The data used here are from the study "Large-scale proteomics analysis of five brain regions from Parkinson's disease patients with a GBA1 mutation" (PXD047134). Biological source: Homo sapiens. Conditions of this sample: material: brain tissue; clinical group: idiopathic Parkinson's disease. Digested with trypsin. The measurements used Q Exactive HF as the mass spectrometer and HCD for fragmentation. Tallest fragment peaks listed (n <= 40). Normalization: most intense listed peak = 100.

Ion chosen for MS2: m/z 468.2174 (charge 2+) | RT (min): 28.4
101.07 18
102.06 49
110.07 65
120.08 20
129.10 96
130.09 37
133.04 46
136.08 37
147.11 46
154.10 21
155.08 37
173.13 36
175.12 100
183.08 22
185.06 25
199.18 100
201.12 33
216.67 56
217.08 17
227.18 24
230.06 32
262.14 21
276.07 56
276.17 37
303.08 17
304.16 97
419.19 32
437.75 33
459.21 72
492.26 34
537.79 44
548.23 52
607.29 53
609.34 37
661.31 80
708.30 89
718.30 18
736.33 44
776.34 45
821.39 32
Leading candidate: QAEDCITR 99%
Bond coverage: 5 of 7 | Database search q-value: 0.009 | Source protein: Glutathione S-transferase LANCL1 (LANCL1, O43813) | Measured neutral mass: 934.420 Da | Stretches of unproven order: Q1-A2, C5-I6
Peak annotations:
101.07 18 a1
102.06 49 E immonium
110.07 65 none
120.08 20 none
129.10 96 none
130.09 37 none
133.04 46 none
136.08 37 none
147.11 46 none
154.10 21 none
155.08 37 none
173.13 36 none
175.12 100 y1
183.08 22 b2-NH3
185.06 25 none
199.18 100 none
201.12 33 none
216.67 56 none
217.08 17 none
227.18 24 none
230.06 32 none
262.14 21 none
276.07 56 none
276.17 37 y2
303.08 17 none
304.16 97 none
419.19 32 none
437.75 33 none
459.21 72 p-H2O 2+
492.26 34 y4
537.79 44 none
548.23 52 none
607.29 53 y5
609.34 37 none
661.31 80 none
708.30 89 none
718.30 18 none
736.33 44 y6
776.34 45 none
821.39 32 none